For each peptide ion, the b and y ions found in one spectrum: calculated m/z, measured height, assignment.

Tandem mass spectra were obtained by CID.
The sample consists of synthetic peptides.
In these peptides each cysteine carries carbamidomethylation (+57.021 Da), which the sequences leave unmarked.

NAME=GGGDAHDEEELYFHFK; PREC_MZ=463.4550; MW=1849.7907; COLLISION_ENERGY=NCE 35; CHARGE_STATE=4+
144.418 = 0.61 y3³⁺,
147.113 = 2.10 y1,
172.072 = 8.96 b3,
193.441 = 0.33 y4³⁺,
216.124 = 3.23 y3²⁺,
248.101 = 4.95 b6²⁺,
285.490 = 5.33 y6³⁺,
287.099 = 30.59 b4,
289.658 = 11.40 y4²⁺,
294.181 = 20.96 y2,
305.614 = 4.30 b7²⁺,
328.504 = 0.68 y7³⁺,
358.136 = 2.93 b5,
370.136 = 5.58 b8²⁺,
371.190 = 58.64 y5²⁺,
371.519 = 58.64 y8³⁺,
427.732 = 40.94 y6²⁺,
431.240 = 34.08 y3,
492.253 = 23.28 y7²⁺,
495.195 = 2.90 b6,
498.561 = 21.73 y11³⁺,
499.178 = 66.55 b10²⁺,
519.880 = 11.19 b14³⁺,
555.720 = 33.98 b11²⁺,
556.774 = 19.68 y8²⁺,
578.309 = 75.88 y4,
598.597 = 100.00 y15³⁺,
610.222 = 10.13 b7,
621.295 = 11.99 y9²⁺,
637.252 = 10.20 b12²⁺,
678.809 = 42.14 y10²⁺,
739.264 = 3.73 b8,
741.372 = 73.73 y5,
747.338 = 11.38 y11²⁺,
779.316 = 5.06 b14²⁺,
782.857 = 7.80 y12²⁺,
840.370 = 0.41 y13²⁺,
854.456 = 13.07 y6,
868.307 = 3.27 b9,
983.499 = 2.18 y7,
997.349 = 14.20 b10,
1110.433 = 2.66 b11,
1112.541 = 0.58 y8,
1273.497 = 0.18 b12
END

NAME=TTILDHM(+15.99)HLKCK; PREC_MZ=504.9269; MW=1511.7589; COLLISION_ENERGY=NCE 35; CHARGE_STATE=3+
147.113 = 0.05 y1,
203.103 = 8.41 b2,
218.123 = 0.09 y3²⁺,
274.665 = 0.11 y4²⁺,
307.143 = 1.47 y2,
316.187 = 1.53 b3,
341.182 = 0.22 b6²⁺,
343.194 = 0.21 y5²⁺,
414.700 = 0.02 b7²⁺,
416.712 = 1.64 y6²⁺,
429.271 = 1.12 b4,
435.238 = 1.29 y3,
539.771 = 0.66 b9²⁺,
542.755 = 14.25 y8²⁺,
544.298 = 3.12 b5,
548.323 = 0.93 y4,
599.297 = 41.11 y9²⁺,
603.819 = 0.92 b10²⁺,
655.839 = 100.00 y10²⁺,
681.357 = 0.74 b6,
683.834 = 1.16 b11²⁺,
685.381 = 0.68 y5,
706.363 = 8.00 y11²⁺,
828.392 = 0.10 b7,
832.417 = 0.29 y6,
965.451 = 0.11 b8,
969.476 = 0.14 y7,
1078.535 = 0.08 b9,
1084.503 = 0.11 y8
END

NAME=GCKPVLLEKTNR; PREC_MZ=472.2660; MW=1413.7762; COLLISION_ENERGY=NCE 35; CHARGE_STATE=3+
173.581 = 0.09 b3²⁺,
175.119 = 1.57 y1,
218.059 = 6.96 b2,
222.107 = 0.37 b4²⁺,
259.656 = 2.26 y4²⁺,
271.641 = 1.18 b5²⁺,
289.162 = 2.95 y2,
324.177 = 2.49 y5²⁺,
328.183 = 1.18 b6²⁺,
346.154 = 1.66 b3,
380.719 = 7.45 y6²⁺,
384.725 = 1.40 b7²⁺,
390.210 = 21.44 y3,
437.261 = 6.39 y7²⁺,
443.207 = 1.29 b4,
449.247 = 1.08 b8²⁺,
486.795 = 2.16 y8²⁺,
513.294 = 0.80 b9²⁺,
518.305 = 14.29 y4,
535.322 = 100.00 y9²⁺,
542.276 = 2.00 b5,
563.818 = 0.30 b10²⁺,
599.369 = 58.35 y10²⁺,
620.840 = 0.41 b11²⁺,
647.347 = 15.60 y5,
655.360 = 7.53 b6,
760.431 = 5.39 y6,
768.444 = 3.92 b7,
873.515 = 2.88 y7,
897.486 = 4.65 b8,
972.584 = 0.59 y8,
1025.581 = 0.09 b9,
1069.636 = 0.16 y9
END

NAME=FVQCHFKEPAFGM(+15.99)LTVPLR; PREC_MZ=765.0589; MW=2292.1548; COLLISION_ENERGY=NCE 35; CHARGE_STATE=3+
247.144 = 4.77 b2,
288.203 = 2.50 y2,
293.190 = 0.14 y5²⁺,
336.650 = 0.39 b5²⁺,
375.203 = 6.79 b3,
385.256 = 64.75 y3,
410.184 = 0.77 b6²⁺,
423.249 = 5.07 y7²⁺,
451.760 = 0.95 y8²⁺,
474.231 = 3.97 b7²⁺,
484.324 = 42.43 y4,
525.294 = 8.03 y9²⁺,
535.233 = 4.12 b4,
538.753 = 13.88 b8²⁺,
560.813 = 1.09 y10²⁺,
585.372 = 100.00 y5,
587.279 = 13.75 b9²⁺,
609.339 = 50.39 y11²⁺,
622.798 = 35.55 b10²⁺,
672.292 = 17.69 b5,
673.860 = 6.77 y12²⁺,
696.332 = 31.37 b11²⁺,
698.456 = 55.42 y6,
724.843 = 26.66 b12²⁺,
737.908 = 27.93 y13²⁺,
798.360 = 32.59 b13²⁺,
811.442 = 25.34 y14²⁺,
819.361 = 21.79 b6,
845.491 = 23.78 y7,
854.902 = 58.35 b14²⁺,
879.972 = 33.06 y15²⁺,
902.513 = 68.99 y8,
905.426 = 27.54 b15²⁺,
947.456 = 27.47 b7,
954.960 = 51.90 b16²⁺,
959.987 = 39.28 y16²⁺,
1003.487 = 1.76 b17²⁺,
1024.016 = 22.11 y17²⁺,
1049.581 = 35.13 y9,
1073.550 = 1.34 y18²⁺,
1076.498 = 21.94 b8,
1120.618 = 7.90 y10,
1173.551 = 1.00 b9,
1217.671 = 16.55 y11,
1244.588 = 11.96 b10,
1346.714 = 3.66 y12,
1391.656 = 5.20 b11,
1448.678 = 2.55 b12,
1474.809 = 0.64 y13,
1595.713 = 0.51 b13,
1621.877 = 0.04 y14,
1708.797 = 0.07 b14,
1758.936 = 0.08 y15
END

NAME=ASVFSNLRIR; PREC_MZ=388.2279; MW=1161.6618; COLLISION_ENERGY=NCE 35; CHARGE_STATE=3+
159.076 = 8.53 b2,
175.119 = 0.48 y1,
222.656 = 0.21 y3²⁺,
258.145 = 1.96 b3,
279.198 = 0.29 y4²⁺,
288.203 = 0.57 y2,
379.735 = 18.37 y6²⁺,
405.213 = 1.86 b4,
438.240 = 0.17 b8²⁺,
444.304 = 1.20 y3,
453.269 = 72.12 y7²⁺,
492.245 = 0.09 b5,
494.782 = 0.34 b9²⁺,
502.804 = 100.00 y8²⁺,
546.320 = 16.32 y9²⁺,
557.388 = 0.35 y4,
606.288 = 0.16 b6,
719.372 = 0.04 b7
END

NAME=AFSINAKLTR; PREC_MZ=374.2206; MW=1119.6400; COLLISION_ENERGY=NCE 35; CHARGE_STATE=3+
138.587 = 0.09 y2²⁺,
175.119 = 0.93 y1,
195.129 = 0.94 y3²⁺,
219.113 = 100.00 b2,
259.176 = 0.71 y4²⁺,
276.167 = 1.79 y2,
294.695 = 1.59 y5²⁺,
306.145 = 5.59 b3,
351.716 = 8.85 y6²⁺,
389.251 = 4.91 y3,
408.259 = 23.41 y7²⁺,
419.229 = 0.28 b4,
423.248 = 0.54 b8²⁺,
451.775 = 7.48 y8²⁺,
473.771 = 2.48 b9²⁺,
525.309 = 27.37 y9²⁺,
533.272 = 0.36 b5,
588.383 = 0.69 y5,
604.309 = 0.20 b6,
702.426 = 0.99 y6,
732.404 = 0.01 b7,
815.510 = 0.40 y7,
845.488 = 0.02 b8
END

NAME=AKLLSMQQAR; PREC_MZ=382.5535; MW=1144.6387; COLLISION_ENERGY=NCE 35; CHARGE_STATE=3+
157.115 = 3.90 b3²⁺,
175.119 = 6.87 y1,
187.611 = 3.92 y3²⁺,
200.139 = 19.58 b2,
246.156 = 25.66 y2,
251.640 = 20.34 y4²⁺,
257.173 = 3.01 b5²⁺,
317.160 = 12.02 y5²⁺,
322.694 = 20.06 b6²⁺,
360.677 = 93.07 y6²⁺,
374.215 = 100.00 y3,
386.723 = 0.59 b7²⁺,
417.219 = 15.70 y7²⁺,
426.307 = 79.10 b4,
450.752 = 14.62 b8²⁺,
473.761 = 35.64 y8²⁺,
486.271 = 6.73 b9²⁺,
502.273 = 58.30 y4,
513.340 = 18.51 b5,
537.808 = 5.83 y9²⁺,
633.314 = 3.53 y5,
644.380 = 15.55 b6,
720.346 = 2.10 y6,
772.439 = 3.88 b7
END

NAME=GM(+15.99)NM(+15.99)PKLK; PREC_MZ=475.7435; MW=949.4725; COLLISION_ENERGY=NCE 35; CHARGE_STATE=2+
147.113 = 25.22 y1,
205.064 = 16.17 b2,
243.176 = 2.46 y4²⁺,
260.197 = 30.22 y2,
319.107 = 18.20 b3,
346.149 = 6.51 b6²⁺,
373.715 = 45.95 y6²⁺,
388.292 = 7.56 y3,
402.691 = 29.91 b7²⁺,
447.233 = 46.19 y7²⁺,
485.345 = 89.06 y4,
563.195 = 5.74 b5,
632.380 = 23.74 y5,
691.290 = 21.85 b6,
746.423 = 91.89 y6,
804.374 = 100.00 b7,
893.458 = 0.79 y7
END

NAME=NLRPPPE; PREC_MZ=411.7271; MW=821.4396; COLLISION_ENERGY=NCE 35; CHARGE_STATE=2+
148.060 = 0.13 y1,
228.134 = 12.85 b2,
241.148 = 0.78 b4²⁺,
245.113 = 3.73 y2,
289.674 = 4.99 b5²⁺,
298.164 = 0.49 y5²⁺,
338.200 = 17.29 b6²⁺,
342.166 = 2.53 y3,
354.706 = 2.32 y6²⁺,
384.235 = 100.00 b3,
439.219 = 97.75 y4,
481.288 = 1.88 b4,
578.341 = 2.64 b5,
595.320 = 47.44 y5,
675.394 = 0.25 b6,
708.404 = 1.78 y6
END